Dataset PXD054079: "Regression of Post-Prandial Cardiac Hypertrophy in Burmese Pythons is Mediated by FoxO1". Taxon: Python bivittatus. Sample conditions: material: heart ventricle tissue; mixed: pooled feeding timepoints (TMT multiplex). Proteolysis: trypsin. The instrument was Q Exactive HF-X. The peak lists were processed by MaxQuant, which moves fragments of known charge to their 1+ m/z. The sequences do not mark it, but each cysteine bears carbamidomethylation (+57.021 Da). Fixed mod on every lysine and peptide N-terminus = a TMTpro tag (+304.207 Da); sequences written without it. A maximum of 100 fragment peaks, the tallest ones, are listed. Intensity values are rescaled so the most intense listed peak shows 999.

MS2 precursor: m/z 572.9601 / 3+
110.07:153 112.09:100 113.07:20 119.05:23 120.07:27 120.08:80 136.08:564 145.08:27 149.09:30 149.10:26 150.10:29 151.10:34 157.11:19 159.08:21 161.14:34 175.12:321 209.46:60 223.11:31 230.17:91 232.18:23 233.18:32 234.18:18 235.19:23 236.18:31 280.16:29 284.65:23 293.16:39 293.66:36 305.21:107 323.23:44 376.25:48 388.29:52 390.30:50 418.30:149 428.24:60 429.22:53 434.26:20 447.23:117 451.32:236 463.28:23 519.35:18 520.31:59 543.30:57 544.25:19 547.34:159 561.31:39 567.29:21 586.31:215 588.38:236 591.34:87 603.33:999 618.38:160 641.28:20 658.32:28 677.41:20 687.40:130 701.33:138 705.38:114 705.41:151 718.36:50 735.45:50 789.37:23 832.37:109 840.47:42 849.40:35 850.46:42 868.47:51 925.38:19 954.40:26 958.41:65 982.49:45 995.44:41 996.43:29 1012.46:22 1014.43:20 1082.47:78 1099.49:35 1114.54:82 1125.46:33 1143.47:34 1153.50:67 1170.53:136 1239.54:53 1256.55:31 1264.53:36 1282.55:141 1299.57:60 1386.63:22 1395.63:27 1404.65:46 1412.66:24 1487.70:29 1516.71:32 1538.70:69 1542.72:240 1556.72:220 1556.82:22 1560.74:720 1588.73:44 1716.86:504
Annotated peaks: 112.09 is immonium R-NH3, 136.08 is immonium Y, 157.11 is y1-H2O, 159.08 is internal AS, 175.12 is y1, 293.16 is y5-H2O(2+), 293.66 is y5-NH3(2+), 305.21 is whole tag, 390.30 is a1, 418.30 is b1, 428.24 is y3-NH3, 429.22 is internal GTNR, 519.35 is a2, 547.34 is b2, 567.29 is precursor-NH3(3+), 586.31 is y5-NH3, 603.33 is y5, 618.38 is b3, 641.28 is y11-H2O(2+), 677.41 is a4, 687.40 is b4-H2O, 701.33 is y6-NH3, 705.41 is b4, 718.36 is y6, 832.37 is y7-NH3, 840.47 is a5, 849.40 is y7, 850.46 is b5-H2O, 868.47 is b5, 995.44 is y8-NH3, 1012.46 is y8, 1082.47 is y9-NH3, 1099.49 is y9, 1114.54 is b7, 1153.50 is y10-NH3, 1170.53 is y10, 1282.55 is y11-NH3, 1299.57 is y11, 1716.86 is precursor
Assignment: IEASYMDGTNRR (prob. 0.99)
Modified residues: only the fixed ones; Formula: C65[13C]7H118N20[15N]2O24S; Bond coverage: 8 of 11; Protein match: Nidogen-1 (NID1, A0A9F2R418); Residues: 1090-1101; Species: Python bivittatus; Order not shown by the fragments: G8-R11